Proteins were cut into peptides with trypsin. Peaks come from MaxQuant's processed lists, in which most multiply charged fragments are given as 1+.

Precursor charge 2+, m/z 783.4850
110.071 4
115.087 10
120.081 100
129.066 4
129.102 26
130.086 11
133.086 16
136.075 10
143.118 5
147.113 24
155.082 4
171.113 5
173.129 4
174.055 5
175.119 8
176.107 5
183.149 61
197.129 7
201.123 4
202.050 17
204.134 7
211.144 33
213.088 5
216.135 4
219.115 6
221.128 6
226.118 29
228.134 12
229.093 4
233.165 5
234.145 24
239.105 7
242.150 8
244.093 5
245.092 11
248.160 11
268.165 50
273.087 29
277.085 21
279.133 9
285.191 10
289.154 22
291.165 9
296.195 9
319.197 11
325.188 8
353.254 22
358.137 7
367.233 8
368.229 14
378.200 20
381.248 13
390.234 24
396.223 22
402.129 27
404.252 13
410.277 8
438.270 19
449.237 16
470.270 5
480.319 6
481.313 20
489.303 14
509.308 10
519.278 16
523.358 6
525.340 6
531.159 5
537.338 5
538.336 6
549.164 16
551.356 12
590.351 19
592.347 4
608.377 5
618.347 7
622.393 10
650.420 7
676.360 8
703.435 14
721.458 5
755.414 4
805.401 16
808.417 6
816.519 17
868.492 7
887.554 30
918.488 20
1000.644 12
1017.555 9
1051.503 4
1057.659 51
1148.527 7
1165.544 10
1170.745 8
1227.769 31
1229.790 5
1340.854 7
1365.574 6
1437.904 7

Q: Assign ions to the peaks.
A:
129.066,b2
129.102,y1-H2O
130.086,y1-NH3
147.113,y1
226.118,b3
228.134,internal GLG
242.150,internal GLA
248.160,y2
268.165,internal PLG
319.197,y3
368.229,a5
381.248,internal PLGL
390.234,y4
396.223,b5
438.270,internal PLGLG
481.313,a6
489.303,y5
509.308,b6
551.356,internal PLGLGL
590.351,y6
703.435,y7
816.519,y8
887.554,y9
1000.644,y10
1057.659,y11
1170.745,y12
1227.769,y13
1340.854,y14
1437.904,y15

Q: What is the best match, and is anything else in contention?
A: GAPLGLGLALLTVAATK
Confidence: 0.99
Not ruled out: none in contention